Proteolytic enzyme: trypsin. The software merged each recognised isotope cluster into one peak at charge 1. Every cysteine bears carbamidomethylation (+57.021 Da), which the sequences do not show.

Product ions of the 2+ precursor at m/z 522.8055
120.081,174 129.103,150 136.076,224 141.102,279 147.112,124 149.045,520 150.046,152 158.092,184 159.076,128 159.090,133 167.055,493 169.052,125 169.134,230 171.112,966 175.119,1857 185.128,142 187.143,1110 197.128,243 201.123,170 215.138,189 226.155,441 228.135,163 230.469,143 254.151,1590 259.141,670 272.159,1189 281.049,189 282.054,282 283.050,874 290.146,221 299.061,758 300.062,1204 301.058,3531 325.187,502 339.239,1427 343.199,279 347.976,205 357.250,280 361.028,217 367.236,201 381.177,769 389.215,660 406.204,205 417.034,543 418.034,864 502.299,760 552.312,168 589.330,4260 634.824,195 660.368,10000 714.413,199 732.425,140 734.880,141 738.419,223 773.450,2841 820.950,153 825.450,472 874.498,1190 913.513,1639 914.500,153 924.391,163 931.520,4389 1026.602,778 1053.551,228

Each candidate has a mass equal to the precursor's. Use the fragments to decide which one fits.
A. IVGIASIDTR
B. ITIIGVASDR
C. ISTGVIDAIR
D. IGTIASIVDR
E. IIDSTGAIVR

Answer D: IGTIASIVDR. Matched b and y ions: 2 for A, 4 for B, 3 for C, 11 for D and 2 for E.

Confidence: 99%
Marked peaks:
y1-NH3	158.092
GT internal	159.076
b2	171.112
y1	175.119
IA internal	185.128
TI-CO internal	187.143
TI-H2O internal	197.128
SI internal	201.123
TI internal	215.138
b3-H2O	254.151
b3	272.159
y2	290.146
GTIA internal	343.199
b4-H2O	367.236
y3	389.215
y4	502.299
y5	589.330
y6	660.368
y7	773.450
y8	874.498
y9-H2O	913.513
y9-NH3	914.500
y9	931.520